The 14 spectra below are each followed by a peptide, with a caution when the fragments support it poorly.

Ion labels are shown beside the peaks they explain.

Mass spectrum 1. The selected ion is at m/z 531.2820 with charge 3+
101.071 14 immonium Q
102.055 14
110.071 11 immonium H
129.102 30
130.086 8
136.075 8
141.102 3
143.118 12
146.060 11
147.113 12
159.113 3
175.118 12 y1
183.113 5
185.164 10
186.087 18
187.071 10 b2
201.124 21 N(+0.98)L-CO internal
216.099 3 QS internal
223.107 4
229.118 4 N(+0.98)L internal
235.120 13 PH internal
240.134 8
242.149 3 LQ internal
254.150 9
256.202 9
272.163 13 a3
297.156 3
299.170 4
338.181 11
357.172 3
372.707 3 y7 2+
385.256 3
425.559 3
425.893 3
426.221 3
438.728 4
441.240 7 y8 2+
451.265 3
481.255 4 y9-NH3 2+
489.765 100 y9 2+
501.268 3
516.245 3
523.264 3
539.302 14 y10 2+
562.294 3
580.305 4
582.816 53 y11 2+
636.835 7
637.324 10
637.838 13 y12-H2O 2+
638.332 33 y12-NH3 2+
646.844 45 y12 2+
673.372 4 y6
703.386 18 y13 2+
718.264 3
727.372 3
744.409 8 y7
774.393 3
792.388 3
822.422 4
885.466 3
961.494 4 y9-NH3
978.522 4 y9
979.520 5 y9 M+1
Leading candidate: AN(+0.98)LQSVPHASASRPR
Reliability: probable, 95%
Could also be: none close
Elemental formula: C66H110N24O22
Precursor mass error: +1.0 ppm
Share of listed intensity explained: 62%
Bond coverage: 9 of 14
Protein match: Apolipoprotein L1 (APOL1, O14791)
Observed mass: 1590.824 Da

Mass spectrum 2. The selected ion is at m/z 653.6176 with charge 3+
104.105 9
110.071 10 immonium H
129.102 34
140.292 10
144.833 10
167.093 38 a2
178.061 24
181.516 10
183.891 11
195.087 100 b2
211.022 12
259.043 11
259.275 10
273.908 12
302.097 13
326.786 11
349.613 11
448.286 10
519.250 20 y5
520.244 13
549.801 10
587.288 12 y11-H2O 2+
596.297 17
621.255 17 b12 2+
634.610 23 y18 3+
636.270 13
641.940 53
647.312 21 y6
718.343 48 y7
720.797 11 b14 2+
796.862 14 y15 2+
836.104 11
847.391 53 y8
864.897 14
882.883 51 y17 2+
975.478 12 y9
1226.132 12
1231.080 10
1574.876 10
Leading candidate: GHGDGQSESEKEAQGATDR
Reliability: probable, 90%
Could also be: none close
Elemental formula: C75H119N27O35
Precursor mass error: -2.7 ppm
Share of listed intensity explained: 54%
Bond coverage: 8 of 18
Protein match: Protein prune homolog 2 (PRUNE2, Q8WUY3)
Observed mass: 1957.831 Da

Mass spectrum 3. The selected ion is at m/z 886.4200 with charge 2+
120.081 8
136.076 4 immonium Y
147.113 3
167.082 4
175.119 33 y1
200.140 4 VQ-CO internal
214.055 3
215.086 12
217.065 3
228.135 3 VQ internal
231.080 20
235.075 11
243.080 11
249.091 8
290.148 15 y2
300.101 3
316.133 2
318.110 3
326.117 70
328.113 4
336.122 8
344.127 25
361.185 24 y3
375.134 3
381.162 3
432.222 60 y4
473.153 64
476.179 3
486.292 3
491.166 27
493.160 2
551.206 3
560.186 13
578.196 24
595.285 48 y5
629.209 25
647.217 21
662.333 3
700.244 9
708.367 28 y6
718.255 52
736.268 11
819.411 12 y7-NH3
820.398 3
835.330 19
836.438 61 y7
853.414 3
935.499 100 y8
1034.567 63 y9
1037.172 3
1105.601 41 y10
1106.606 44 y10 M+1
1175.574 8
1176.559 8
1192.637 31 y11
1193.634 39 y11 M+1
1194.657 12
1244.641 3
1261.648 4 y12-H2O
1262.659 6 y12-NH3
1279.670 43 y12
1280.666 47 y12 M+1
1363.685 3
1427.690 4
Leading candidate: C(+57.02)VTMSSAVVQLYAADR at M+1
Reliability: probable, 90%
Could also be: none close
Elemental formula: C74H123N21O25S2
Share of listed intensity explained: 57%
Bond coverage: 12 of 15
Protein match: Actin nucleation-promoting factor WASL (WASL, O00401)
Observed mass: 1770.825 Da (M+1 peak)

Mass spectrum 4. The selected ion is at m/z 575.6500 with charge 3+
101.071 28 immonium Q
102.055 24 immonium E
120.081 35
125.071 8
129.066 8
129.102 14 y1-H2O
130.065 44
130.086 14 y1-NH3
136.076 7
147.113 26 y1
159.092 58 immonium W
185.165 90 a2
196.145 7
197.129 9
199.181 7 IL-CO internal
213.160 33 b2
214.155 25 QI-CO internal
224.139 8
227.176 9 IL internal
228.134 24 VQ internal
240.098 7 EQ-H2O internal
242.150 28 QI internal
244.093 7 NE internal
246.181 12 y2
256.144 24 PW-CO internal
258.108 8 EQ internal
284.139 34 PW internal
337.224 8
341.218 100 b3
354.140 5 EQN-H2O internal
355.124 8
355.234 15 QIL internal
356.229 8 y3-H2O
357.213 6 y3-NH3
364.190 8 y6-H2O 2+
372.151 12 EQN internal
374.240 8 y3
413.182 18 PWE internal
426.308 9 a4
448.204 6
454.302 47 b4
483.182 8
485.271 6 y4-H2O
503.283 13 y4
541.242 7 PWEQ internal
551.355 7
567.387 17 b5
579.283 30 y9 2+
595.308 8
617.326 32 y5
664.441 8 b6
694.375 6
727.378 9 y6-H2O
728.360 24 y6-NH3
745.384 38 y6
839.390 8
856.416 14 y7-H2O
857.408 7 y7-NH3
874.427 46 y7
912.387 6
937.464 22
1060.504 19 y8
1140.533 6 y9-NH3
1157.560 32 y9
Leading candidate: IVQILPWEQNEQVK at M+1
Reliability: probable, 90%
Could also be: none close
Elemental formula: C79H126N20O23
Share of listed intensity explained: 83%
Bond coverage: 12 of 13
Protein match: Apolipoprotein B-100 (APOB, P04114)
Observed mass: 1723.928 Da (M+1 peak)

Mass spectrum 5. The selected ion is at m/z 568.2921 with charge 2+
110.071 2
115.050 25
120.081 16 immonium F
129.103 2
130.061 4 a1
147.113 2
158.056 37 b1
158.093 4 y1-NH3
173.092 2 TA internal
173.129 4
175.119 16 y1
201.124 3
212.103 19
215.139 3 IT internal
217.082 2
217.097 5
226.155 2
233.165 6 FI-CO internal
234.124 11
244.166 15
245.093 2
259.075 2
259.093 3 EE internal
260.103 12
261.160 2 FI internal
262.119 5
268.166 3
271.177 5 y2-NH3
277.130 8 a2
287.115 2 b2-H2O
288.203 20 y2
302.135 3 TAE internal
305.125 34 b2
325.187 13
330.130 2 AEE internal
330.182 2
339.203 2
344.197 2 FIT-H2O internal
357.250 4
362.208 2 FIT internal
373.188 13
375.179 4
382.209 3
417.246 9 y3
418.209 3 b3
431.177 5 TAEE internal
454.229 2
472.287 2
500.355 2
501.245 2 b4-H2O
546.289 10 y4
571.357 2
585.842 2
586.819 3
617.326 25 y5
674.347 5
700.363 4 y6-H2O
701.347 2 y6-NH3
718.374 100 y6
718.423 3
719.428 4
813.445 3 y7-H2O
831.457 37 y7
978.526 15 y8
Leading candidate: (+43.01)-NFITAEELR
Reliability: secure, 99%
Could also be: none close
Elemental formula: C49H78N14O17
Precursor mass error: +2.4 ppm
Share of listed intensity explained: 68%
Bond coverage: 8 of 8
Protein match: Alpha-actinin-4 (ACTN4, O43707)
Observed mass: 1134.570 Da

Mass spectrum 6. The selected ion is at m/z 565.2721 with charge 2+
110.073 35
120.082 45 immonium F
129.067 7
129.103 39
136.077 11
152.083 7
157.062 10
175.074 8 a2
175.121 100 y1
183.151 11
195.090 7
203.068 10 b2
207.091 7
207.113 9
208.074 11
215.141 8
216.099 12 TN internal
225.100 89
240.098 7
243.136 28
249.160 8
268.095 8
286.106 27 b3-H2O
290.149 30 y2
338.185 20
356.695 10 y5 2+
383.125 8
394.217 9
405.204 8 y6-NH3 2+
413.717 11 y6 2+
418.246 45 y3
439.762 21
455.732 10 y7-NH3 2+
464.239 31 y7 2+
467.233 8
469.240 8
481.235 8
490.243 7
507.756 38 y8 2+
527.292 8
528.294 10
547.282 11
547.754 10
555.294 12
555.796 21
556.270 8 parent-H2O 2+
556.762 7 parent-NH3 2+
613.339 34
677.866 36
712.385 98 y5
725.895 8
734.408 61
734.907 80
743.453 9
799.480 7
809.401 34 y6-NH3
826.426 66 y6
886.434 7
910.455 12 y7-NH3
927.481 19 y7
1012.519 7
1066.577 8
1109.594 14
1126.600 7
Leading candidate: N(+0.98)STNFFKDR
Reliability: secure, 99%
Could also be: none close
Elemental formula: C49H72N14O17
Precursor mass error: +8.5 ppm
Share of listed intensity explained: 46%
Bond coverage: 7 of 8
Protein match: tRNA N(3)-cytidine methyltransferase METTL6 (METTL6, Q8TCB7)
Observed mass: 1128.530 Da

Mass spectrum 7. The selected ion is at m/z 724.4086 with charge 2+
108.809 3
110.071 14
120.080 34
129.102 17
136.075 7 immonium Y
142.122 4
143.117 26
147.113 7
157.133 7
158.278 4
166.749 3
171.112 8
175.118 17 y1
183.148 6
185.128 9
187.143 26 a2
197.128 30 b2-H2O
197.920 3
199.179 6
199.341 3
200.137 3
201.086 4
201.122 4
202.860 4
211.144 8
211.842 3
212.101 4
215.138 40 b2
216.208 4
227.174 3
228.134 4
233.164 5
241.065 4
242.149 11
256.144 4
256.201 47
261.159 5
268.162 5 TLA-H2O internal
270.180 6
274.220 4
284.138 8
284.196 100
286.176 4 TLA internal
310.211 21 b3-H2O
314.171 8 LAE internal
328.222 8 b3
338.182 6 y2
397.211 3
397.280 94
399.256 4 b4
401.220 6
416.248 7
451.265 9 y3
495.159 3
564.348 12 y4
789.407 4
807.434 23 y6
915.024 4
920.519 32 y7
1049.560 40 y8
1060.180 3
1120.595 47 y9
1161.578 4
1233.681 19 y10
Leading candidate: LTLAELN(+0.98)QILYR
Reliability: uncertain, 55%
Could also be: LTLAELNQ(+0.98)ILYR - uncertain, 40%
Protein match: Glycogen debranching enzyme (AGL, P35573)
Observed mass: 1446.803 Da

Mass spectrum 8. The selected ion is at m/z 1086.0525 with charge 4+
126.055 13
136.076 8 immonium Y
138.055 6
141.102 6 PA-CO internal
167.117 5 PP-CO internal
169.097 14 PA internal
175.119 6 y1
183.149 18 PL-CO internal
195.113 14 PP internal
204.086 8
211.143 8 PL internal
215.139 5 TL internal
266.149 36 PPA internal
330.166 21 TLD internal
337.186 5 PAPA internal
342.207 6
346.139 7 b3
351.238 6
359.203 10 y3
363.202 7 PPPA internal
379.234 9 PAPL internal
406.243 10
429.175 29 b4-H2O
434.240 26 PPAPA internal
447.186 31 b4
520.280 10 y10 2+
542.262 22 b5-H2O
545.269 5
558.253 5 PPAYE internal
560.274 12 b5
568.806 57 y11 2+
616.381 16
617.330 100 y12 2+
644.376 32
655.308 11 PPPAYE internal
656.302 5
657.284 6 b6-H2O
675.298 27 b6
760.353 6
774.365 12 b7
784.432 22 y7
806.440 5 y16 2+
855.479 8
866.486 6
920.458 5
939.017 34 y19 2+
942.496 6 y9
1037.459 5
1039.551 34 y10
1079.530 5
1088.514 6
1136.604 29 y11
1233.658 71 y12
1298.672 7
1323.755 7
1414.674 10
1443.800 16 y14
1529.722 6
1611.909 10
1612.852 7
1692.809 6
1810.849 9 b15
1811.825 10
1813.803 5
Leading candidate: (-17.03)-QYATLDVYNPFETREPPPAYEPPAPAPLPPPSAPSLQPSR
Reliability: probable, 90%
Could also be: none close
Elemental formula: C201H294N48O60
Precursor mass error: +8.7 ppm
Share of listed intensity explained: 78%
Bond coverage: 16 of 39
Protein match: Secretory carrier-associated membrane protein 3 (SCAMP3, O14828)
Observed mass: 4340.181 Da

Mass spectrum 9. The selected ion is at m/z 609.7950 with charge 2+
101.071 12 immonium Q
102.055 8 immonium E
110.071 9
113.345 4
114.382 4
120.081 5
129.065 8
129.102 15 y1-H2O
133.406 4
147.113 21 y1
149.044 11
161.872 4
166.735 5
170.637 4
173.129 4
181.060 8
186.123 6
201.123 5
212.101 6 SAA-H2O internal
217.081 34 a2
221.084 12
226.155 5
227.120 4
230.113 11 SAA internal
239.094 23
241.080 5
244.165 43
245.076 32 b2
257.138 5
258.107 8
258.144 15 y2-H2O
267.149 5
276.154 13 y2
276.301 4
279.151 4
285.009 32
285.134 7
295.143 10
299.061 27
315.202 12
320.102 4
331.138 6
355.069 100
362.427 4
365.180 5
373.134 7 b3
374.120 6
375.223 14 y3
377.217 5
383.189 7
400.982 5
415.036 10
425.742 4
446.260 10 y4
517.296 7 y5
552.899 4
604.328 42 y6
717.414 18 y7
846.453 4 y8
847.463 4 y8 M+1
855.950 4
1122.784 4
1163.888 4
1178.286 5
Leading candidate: DEQQ(+0.98)ISAAVEK
Reliability: probable, 95%
Could also be: none close
Elemental formula: C50H83N13O22
Precursor mass error: -1.7 ppm
Share of listed intensity explained: 37%
Bond coverage: 9 of 10
Protein match: Hydroxysteroid dehydrogenase-like protein 2 (HSDL2, Q6YN16)
Observed mass: 1217.575 Da

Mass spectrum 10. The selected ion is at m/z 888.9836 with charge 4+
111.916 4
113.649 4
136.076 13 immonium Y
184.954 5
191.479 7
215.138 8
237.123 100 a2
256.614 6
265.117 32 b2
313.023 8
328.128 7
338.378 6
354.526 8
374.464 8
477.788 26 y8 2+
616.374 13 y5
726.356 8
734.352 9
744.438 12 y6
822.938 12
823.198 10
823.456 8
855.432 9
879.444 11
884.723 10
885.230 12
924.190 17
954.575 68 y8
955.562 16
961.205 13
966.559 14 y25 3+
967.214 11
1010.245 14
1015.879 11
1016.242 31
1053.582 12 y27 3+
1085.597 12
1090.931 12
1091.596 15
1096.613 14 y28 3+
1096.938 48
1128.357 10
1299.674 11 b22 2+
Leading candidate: TYENFQYLENKVKVQGFKNGPLPLQSLLQR at M+1
Reliability: uncertain, 60%
Could also be: none close
Observed mass: 3551.905 Da (M+1 peak)

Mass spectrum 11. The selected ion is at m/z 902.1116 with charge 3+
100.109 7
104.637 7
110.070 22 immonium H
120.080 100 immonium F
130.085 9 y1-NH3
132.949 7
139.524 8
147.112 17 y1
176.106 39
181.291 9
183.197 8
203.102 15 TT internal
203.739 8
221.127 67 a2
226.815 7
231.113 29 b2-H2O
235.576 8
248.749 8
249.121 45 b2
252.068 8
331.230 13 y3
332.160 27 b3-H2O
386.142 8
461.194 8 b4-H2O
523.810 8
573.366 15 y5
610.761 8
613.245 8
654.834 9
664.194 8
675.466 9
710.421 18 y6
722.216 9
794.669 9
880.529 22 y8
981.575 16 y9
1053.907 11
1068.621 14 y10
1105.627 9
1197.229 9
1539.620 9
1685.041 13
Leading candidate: FTTEWDNLARSDAESTAVHLEALK
Reliability: probable, 90%
Could also be: none close
Elemental formula: C118H182N32O41
Precursor mass error: -0.4 ppm
Share of listed intensity explained: 64%
Bond coverage: 8 of 23
Protein match: Nesprin-1 (SYNE1, Q8NF91)
Observed mass: 2703.313 Da

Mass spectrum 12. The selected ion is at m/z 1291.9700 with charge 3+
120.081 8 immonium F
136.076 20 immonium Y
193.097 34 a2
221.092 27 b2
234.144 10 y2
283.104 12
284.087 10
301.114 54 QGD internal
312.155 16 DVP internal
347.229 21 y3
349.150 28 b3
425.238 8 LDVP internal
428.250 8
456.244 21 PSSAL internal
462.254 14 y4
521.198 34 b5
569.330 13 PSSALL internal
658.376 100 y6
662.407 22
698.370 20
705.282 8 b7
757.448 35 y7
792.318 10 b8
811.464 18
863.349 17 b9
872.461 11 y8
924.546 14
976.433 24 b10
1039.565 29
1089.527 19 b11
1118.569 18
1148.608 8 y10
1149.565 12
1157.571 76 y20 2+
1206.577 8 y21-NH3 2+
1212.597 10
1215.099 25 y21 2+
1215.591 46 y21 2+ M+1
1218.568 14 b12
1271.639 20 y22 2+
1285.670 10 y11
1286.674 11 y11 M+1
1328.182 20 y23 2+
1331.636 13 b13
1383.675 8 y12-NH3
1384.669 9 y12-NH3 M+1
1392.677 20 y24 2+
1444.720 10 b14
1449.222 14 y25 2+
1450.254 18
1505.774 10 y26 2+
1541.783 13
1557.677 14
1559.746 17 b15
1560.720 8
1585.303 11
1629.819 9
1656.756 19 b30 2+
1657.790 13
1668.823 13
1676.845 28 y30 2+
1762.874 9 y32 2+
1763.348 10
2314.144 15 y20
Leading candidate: GYQGDPSSALLELLDPEQNANFLDHYLDVPVDLSK at M+1
Reliability: probable, 90%
Could also be: none close
Elemental formula: C173H262N42O59
Share of listed intensity explained: 77%
Bond coverage: 21 of 34
Protein match: Lon protease homolog, mitochondrial (LONP1, P36776)
Observed mass: 3872.888 Da (M+1 peak)

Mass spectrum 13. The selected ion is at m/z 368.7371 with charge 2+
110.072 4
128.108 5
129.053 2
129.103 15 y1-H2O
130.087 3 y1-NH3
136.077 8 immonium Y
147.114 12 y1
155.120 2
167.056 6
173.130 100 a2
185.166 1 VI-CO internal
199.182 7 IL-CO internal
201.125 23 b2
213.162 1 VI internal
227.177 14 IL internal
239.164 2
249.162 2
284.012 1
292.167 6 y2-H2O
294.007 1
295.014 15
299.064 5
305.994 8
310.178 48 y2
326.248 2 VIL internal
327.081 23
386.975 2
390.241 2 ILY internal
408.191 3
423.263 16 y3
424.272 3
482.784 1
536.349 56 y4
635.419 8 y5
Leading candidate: TVILYK
Reliability: secure, 99%
Could also be: none close
Elemental formula: C36H61N7O9
Precursor mass error: +8.9 ppm
Share of listed intensity explained: 79%
Bond coverage: 5 of 5
Protein match: Nucleolar protein 11 (NOL11, Q9H8H0)
Observed mass: 735.460 Da

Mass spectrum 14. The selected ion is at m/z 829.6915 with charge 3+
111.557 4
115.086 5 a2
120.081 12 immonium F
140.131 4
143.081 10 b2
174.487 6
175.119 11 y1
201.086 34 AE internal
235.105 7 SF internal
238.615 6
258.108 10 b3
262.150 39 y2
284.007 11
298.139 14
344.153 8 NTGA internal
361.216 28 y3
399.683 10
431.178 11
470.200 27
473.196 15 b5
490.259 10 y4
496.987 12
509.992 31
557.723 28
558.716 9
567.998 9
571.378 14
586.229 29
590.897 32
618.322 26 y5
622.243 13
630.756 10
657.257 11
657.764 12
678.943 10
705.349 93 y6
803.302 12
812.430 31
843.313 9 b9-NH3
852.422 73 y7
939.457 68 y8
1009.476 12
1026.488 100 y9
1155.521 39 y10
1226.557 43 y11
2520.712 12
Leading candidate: AADSQNSGEGNTGAAESSFSQEVSR at M+1
Reliability: probable, 90%
Could also be: none close
Elemental formula: C97H152N32O45
Share of listed intensity explained: 63%
Bond coverage: 14 of 24
Protein match: Nucleoprotein TPR (TPR, P12270)
Observed mass: 2486.053 Da (M+1 peak)

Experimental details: organism=Homo sapiens. Digestion was done with trypsin. Peptide fragmentation: HCD.